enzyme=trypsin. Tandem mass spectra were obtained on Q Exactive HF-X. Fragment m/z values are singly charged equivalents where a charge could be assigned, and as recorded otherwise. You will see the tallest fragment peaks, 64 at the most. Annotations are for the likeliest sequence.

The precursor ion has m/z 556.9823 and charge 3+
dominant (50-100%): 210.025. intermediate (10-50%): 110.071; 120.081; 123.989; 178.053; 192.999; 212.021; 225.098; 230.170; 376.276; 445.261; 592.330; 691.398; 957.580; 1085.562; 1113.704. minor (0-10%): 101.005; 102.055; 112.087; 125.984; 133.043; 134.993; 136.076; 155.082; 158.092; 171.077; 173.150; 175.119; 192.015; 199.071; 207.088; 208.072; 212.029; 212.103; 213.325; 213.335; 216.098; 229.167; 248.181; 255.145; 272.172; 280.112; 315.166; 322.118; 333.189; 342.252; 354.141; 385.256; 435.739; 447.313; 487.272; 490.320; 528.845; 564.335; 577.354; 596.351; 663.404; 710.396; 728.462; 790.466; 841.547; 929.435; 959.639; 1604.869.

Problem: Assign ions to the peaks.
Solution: 376.276 y1; 490.320 y2; 577.354 y3; 445.261 b2; 592.330 b3; 691.398 b4; 790.466 b5; 564.335 a3; 663.404 a4; 120.081 immonium F; 230.170 intact tag

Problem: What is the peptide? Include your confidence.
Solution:
* [TMT6plex]-SQFVVTSNSNK[TMT6plex], probability 99%

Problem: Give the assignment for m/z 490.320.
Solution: m/z 490.320 is labelled y2, which refers to the last 2 residues (NK), charge 1+.

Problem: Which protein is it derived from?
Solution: Suppressor of tumorigenicity 14 protein (ST14, Q9Y5Y6), residues 414 to 424.

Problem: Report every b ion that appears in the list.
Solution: b2, b3, b4 and b5.